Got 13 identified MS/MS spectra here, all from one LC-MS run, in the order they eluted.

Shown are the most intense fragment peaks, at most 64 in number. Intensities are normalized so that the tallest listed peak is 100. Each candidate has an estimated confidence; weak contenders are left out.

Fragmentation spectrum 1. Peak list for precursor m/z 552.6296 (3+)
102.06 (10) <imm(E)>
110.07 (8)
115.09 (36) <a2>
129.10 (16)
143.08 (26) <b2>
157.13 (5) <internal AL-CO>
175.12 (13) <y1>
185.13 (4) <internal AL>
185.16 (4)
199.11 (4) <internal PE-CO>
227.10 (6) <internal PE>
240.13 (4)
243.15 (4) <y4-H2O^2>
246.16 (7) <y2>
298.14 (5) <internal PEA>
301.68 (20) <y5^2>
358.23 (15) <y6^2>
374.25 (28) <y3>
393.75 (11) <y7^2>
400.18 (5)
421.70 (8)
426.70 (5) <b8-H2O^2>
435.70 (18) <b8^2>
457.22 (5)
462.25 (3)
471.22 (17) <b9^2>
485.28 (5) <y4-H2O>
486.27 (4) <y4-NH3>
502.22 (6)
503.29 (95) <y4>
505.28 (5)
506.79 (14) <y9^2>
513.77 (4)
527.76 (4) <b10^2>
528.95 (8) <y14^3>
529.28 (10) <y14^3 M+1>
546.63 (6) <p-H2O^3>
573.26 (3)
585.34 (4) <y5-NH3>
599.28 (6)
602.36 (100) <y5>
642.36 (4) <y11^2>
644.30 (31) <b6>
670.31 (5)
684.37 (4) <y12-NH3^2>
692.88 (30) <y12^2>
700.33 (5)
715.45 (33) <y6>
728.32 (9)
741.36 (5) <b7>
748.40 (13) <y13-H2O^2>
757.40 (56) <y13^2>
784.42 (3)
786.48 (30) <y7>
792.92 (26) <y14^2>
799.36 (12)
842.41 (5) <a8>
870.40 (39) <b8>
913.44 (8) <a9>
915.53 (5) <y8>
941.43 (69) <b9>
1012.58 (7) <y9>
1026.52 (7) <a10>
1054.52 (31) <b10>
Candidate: AAETRDPEALVEKAR (99%)
Calculated mass: 1654.8638 Da
Mass error: +1.9 ppm
Backbone bonds with an ion: 13 of 14
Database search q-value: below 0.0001
Neutral mass: 1654.867 Da

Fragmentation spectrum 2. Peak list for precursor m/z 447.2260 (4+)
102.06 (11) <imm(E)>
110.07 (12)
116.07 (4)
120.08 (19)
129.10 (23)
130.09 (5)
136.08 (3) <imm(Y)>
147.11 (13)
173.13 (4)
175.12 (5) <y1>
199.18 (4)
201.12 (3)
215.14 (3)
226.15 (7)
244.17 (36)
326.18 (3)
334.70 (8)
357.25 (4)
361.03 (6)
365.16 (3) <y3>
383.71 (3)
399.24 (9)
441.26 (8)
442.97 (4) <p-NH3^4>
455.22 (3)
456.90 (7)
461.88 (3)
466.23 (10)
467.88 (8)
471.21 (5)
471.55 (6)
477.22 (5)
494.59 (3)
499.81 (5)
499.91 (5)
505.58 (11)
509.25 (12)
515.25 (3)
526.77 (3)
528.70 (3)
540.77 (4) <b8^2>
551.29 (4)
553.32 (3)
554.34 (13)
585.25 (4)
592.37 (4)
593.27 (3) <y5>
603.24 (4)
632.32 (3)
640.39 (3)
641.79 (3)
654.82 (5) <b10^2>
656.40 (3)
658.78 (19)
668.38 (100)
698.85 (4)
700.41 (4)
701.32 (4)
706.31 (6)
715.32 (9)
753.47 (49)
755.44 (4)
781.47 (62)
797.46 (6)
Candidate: RPYRNETYLDLCSR (90%)
Calculated mass: 1784.8628 Da
Mass error: +6.8 ppm
Backbone bonds with an ion: 5 of 13
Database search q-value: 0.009
Neutral mass: 1784.875 Da

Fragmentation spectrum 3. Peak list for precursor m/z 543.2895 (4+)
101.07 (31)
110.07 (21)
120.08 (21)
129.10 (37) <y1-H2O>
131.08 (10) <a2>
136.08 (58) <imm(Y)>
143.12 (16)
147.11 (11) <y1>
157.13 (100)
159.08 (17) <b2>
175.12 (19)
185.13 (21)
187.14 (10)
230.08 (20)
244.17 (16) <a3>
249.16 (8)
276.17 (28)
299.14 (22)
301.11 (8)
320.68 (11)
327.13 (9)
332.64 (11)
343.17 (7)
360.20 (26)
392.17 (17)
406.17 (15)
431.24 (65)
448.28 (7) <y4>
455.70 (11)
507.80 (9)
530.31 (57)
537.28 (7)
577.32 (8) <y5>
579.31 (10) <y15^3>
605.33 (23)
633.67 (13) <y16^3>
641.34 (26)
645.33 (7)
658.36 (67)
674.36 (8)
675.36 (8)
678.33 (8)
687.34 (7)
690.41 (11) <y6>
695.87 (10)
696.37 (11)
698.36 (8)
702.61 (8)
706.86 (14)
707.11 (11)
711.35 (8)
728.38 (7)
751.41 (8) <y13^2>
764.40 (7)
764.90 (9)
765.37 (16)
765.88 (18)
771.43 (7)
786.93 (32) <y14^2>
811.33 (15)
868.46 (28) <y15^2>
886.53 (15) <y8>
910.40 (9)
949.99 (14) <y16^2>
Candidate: TGIYYADEKDKPVIETSLK (99%)
Calculated mass: 2169.1205 Da
Mass error: +3.9 ppm
Backbone bonds with an ion: 10 of 18
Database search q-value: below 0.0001
Neutral mass: 2169.129 Da

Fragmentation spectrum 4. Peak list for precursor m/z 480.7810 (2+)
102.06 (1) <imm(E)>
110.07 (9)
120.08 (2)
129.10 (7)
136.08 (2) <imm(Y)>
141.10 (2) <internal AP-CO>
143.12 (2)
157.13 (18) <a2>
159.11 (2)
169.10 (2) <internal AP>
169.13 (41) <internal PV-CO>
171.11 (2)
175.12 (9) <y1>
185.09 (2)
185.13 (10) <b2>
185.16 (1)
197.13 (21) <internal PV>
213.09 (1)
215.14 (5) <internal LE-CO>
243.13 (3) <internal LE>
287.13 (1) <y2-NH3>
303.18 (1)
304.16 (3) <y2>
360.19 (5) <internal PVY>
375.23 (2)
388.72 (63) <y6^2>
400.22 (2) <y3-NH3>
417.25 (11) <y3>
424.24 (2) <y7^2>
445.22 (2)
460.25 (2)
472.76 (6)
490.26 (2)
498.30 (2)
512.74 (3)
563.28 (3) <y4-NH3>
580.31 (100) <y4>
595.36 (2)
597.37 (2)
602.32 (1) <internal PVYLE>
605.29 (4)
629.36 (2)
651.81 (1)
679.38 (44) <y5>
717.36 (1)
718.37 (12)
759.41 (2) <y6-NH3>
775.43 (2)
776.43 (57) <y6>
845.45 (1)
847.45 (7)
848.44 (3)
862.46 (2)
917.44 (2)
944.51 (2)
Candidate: LAPVYLER (99%)
Calculated mass: 959.5440 Da
Mass error: +3.6 ppm
Backbone bonds with an ion: 7 of 7
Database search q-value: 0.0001
Neutral mass: 959.547 Da

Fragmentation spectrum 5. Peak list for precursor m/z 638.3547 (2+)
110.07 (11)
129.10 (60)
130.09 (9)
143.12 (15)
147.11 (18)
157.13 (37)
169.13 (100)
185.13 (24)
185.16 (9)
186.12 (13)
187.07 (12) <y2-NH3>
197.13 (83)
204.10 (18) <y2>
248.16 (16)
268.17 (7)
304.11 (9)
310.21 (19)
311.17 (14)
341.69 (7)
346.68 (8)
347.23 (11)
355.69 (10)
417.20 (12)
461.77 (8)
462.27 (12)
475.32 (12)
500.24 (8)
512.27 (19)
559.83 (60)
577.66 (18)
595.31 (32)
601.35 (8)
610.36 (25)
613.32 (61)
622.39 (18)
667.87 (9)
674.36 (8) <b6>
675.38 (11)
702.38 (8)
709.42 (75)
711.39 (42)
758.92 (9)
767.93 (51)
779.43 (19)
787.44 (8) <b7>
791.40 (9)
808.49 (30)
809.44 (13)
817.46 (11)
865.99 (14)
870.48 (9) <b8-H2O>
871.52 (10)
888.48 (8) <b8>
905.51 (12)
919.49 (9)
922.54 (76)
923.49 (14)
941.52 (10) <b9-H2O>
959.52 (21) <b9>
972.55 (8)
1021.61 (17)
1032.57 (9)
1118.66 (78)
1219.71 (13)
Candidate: AMTKLEITAINA (90%)
Calculated mass: 1274.6904 Da
Mass error: +3.5 ppm
Backbone bonds with an ion: 5 of 11
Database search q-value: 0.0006
Neutral mass: 1274.695 Da
Looks chimeric with: IAPVISDTPVNVSFKVTK/3 at m/z 639.04, with y1 at 147.11 | b2 at 185.13 | y2 at 248.16 | y3 at 347.23 | y4 at 475.32 | y5 at 622.39 | y6 at 709.42 | y7 at 808.49 | y8 at 922.54 | y9 at 1021.61 | y10 at 1118.66 | y11 at 1219.71

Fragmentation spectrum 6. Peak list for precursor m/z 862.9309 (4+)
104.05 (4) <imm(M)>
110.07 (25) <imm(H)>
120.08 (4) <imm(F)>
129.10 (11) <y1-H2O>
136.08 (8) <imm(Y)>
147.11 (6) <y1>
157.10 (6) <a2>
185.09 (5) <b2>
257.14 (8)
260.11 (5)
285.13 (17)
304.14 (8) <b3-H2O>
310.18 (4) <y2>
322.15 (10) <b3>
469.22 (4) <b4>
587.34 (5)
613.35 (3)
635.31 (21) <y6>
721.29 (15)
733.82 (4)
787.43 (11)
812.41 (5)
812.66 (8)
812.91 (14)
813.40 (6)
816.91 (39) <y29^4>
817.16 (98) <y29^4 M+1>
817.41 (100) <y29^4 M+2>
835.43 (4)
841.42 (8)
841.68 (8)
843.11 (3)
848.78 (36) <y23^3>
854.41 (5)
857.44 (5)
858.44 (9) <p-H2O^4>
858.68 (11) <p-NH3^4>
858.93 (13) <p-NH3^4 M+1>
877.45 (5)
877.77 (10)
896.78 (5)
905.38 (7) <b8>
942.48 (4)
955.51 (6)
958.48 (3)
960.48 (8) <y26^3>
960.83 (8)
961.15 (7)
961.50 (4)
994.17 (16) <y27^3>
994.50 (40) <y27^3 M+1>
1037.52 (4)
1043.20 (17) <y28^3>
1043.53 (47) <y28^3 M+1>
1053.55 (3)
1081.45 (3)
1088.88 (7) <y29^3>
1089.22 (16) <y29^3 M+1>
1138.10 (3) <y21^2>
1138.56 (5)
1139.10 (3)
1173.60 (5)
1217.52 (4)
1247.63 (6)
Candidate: SPHFTGYDLRPELTPTRVNVSSMLDGPGNYK (90%)
Calculated mass: 3447.6881 Da
Mass error: +1.8 ppm
Backbone bonds with an ion: 9 of 30
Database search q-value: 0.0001
Neutral mass: 3447.694 Da

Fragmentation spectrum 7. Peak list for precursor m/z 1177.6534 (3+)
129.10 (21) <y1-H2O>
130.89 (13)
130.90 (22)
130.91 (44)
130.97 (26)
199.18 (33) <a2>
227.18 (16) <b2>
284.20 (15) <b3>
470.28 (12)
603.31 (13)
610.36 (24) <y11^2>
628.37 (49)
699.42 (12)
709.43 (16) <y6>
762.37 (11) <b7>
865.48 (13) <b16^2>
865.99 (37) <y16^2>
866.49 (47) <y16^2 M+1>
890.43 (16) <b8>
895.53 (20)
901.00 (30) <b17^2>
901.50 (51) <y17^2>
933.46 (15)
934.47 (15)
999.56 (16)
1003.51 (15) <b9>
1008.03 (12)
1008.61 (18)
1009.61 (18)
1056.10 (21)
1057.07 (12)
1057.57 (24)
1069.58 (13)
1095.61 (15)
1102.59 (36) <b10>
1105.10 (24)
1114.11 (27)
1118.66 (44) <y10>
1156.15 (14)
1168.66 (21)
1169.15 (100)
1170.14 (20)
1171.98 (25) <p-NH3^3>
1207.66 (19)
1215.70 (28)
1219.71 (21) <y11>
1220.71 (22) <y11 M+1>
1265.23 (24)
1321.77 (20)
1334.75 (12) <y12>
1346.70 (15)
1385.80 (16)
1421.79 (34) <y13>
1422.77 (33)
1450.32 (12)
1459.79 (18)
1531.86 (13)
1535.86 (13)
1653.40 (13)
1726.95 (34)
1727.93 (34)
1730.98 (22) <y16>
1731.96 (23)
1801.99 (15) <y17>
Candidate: LLGADYEQLVNSKGKIAPVISDTPVNVSFKVTK (90%)
Calculated mass: 3529.9396 Da
Mass error: -0.3 ppm
Backbone bonds with an ion: 13 of 32
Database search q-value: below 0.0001
Neutral mass: 3529.938 Da
Looks chimeric with: KLVEGTPAVILEAVSKDEANAAK/2 at m/z 1177.16, with b6 at 628.37 | y9 at 933.46 | b10 at 1008.61 | b13 at 1321.77

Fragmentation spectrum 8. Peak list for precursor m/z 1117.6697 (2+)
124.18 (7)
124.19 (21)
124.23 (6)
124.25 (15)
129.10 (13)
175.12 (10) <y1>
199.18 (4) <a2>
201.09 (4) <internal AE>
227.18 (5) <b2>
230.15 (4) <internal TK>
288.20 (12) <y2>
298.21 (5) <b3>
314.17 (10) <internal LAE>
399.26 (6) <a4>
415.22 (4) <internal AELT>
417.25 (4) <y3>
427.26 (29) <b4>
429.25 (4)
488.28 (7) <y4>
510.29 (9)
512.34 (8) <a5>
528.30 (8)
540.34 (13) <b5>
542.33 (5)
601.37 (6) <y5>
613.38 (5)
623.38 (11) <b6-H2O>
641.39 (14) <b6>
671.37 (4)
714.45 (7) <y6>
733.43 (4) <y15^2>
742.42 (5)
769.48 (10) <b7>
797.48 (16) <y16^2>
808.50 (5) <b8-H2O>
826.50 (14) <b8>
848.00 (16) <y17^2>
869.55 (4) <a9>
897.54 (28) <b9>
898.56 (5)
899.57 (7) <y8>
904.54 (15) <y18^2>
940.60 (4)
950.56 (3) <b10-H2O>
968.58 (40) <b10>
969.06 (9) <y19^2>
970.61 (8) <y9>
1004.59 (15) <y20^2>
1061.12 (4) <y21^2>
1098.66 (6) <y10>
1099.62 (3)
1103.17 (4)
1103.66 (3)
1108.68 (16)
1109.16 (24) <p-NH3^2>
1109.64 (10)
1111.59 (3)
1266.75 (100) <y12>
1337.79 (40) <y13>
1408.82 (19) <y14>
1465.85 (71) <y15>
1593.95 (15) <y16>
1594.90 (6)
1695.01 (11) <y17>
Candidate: LLAELTKGAAPAQAGKLLAELR (99%)
Calculated mass: 2233.3158 Da
Mass error: +4.0 ppm
Backbone bonds with an ion: 19 of 21
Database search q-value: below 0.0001
Neutral mass: 2233.325 Da

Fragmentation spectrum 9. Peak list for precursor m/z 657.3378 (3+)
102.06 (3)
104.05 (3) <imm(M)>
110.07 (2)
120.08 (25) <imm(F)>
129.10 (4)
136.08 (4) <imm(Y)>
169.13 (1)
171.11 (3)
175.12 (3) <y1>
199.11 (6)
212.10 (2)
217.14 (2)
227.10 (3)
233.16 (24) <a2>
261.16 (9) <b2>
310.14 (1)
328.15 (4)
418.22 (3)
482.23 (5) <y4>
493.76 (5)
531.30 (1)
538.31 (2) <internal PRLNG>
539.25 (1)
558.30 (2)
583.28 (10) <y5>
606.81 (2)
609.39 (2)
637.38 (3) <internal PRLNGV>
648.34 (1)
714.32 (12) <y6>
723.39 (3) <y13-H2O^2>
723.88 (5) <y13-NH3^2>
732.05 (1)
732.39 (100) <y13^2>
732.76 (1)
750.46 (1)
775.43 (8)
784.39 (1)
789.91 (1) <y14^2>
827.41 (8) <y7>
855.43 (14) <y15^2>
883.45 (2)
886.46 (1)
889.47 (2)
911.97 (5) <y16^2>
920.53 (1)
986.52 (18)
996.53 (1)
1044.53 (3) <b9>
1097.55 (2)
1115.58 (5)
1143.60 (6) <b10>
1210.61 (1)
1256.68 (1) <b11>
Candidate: FLMDPRLNGVIMTGSYR (99%)
Calculated mass: 1968.9914 Da
Mass error: +0.1 ppm
Backbone bonds with an ion: 10 of 16
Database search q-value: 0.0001
Neutral mass: 1968.992 Da

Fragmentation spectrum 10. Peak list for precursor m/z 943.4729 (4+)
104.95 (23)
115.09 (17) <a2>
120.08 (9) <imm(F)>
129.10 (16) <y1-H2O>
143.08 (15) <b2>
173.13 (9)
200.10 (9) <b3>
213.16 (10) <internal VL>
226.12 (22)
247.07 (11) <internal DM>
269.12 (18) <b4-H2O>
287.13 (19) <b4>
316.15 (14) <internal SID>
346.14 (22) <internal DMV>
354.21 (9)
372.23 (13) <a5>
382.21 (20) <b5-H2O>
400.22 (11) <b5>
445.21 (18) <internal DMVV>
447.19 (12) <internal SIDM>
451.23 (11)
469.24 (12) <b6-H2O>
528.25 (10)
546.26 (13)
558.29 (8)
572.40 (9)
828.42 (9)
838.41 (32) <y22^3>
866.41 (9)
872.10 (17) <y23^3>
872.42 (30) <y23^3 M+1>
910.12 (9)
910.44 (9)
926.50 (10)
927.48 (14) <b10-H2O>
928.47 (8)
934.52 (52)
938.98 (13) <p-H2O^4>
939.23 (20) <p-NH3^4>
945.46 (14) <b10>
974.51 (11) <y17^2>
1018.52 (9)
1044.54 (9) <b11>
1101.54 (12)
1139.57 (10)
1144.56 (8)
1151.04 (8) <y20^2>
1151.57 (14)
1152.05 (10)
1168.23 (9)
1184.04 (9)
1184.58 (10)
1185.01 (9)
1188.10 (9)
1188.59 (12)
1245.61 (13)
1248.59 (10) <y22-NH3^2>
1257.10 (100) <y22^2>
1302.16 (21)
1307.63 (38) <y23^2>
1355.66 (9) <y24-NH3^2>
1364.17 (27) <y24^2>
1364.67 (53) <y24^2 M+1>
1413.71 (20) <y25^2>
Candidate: AAGSLSIDMVVLTPDCYSPKHGAGYKNMLQSEFIK (90%)
Calculated mass: 3769.8518 Da
Mass error: +2.8 ppm
Backbone bonds with an ion: 10 of 34
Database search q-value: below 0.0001
Neutral mass: 3769.862 Da

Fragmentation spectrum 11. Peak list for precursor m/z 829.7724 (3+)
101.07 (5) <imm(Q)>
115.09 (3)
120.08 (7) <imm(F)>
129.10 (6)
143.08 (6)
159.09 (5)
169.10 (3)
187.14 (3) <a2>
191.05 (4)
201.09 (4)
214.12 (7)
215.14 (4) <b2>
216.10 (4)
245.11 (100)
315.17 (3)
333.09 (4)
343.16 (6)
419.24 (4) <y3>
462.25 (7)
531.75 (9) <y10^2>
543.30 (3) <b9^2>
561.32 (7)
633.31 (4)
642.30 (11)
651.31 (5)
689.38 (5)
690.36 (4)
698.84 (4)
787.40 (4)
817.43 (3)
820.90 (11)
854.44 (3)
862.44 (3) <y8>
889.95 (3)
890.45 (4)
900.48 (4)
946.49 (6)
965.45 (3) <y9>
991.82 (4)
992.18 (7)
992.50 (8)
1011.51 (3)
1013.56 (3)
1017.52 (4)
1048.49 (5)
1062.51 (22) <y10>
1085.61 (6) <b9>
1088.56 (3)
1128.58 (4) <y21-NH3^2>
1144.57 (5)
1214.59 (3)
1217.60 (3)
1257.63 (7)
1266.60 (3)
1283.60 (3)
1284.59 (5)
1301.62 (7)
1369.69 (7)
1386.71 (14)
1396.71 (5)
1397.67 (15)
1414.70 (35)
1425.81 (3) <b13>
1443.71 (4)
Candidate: TLLQMLRQTPGSVPCGTAVDFPR (90%)
Calculated mass: 2486.2774 Da
Mass error: +7.2 ppm
Backbone bonds with an ion: 6 of 22
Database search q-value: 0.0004
Neutral mass: 2486.295 Da
Looks chimeric with: AAAEPDNKELQEQLAQFSKEAAEQQVALCR/4 at m/z 829.67, with b2 at 143.08 | b3 at 214.12 | b4 at 343.16 | y4 at 462.25 | y5 at 561.32 | y6 at 689.38 | y7 at 817.43 | y9 at 1017.52 | y11 at 1217.60

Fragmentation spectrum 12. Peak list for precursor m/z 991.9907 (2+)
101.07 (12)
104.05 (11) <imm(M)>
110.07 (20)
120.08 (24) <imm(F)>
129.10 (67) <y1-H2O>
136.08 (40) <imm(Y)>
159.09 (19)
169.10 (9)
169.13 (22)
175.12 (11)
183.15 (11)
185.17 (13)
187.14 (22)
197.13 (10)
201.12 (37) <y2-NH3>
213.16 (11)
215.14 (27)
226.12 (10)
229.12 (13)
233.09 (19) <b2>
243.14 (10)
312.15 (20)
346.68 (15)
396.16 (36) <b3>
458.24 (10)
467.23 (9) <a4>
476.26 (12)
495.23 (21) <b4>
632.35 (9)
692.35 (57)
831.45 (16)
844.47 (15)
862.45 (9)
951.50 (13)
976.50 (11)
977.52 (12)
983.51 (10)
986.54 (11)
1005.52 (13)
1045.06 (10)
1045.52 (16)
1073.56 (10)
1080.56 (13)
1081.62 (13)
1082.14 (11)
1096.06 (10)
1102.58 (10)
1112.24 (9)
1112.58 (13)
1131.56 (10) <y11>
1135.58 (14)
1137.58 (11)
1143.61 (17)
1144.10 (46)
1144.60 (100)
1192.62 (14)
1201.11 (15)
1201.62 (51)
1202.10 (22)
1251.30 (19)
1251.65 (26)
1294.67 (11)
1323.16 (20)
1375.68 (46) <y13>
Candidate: TMYVIPFCMGPLDSPLAK (90%)
Calculated mass: 1981.9715 Da
Mass error: -2.4 ppm
Backbone bonds with an ion: 5 of 17
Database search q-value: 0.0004
Neutral mass: 1981.967 Da

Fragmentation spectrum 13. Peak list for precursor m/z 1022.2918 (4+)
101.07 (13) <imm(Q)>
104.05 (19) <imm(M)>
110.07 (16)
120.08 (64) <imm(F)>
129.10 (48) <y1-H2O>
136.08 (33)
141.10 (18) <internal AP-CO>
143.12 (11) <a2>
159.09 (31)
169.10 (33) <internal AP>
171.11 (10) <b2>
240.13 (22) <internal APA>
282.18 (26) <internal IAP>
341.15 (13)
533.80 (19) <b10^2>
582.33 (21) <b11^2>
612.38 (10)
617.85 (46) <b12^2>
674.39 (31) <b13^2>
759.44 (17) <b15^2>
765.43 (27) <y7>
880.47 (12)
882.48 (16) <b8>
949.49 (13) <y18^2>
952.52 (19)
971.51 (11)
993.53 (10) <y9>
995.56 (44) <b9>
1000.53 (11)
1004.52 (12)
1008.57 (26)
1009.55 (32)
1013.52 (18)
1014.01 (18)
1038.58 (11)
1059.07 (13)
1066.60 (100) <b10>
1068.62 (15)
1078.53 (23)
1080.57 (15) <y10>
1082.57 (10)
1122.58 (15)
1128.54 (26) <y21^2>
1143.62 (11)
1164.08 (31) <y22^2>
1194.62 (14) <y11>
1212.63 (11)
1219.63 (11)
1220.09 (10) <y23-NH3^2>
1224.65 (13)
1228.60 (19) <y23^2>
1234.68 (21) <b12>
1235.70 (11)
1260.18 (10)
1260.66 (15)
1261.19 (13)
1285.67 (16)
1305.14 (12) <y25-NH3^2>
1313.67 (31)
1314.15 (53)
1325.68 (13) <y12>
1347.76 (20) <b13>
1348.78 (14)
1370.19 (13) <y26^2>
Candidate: AVDNIRNVIAPALIGLEATEQTTADALMNSLDGTFNKAK (90%)
Calculated mass: 4085.1103 Da
Mass error: +6.8 ppm
Backbone bonds with an ion: 17 of 38
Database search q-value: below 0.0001
Neutral mass: 4085.138 Da

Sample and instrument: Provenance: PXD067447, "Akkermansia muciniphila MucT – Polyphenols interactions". Sample origin: Akkermansia muciniphila ATCC BAA-835. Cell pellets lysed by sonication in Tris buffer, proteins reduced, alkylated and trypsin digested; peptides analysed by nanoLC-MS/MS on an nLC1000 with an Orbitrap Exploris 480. Sample conditions: strain: MucT (ATCC BAA-835); material: cells; medium: basal medium; treatment: vehicle control; time: 21 h. Proteins were cut into peptides with trypsin. Instrument: Orbitrap Exploris 480 (fragmentation by HCD).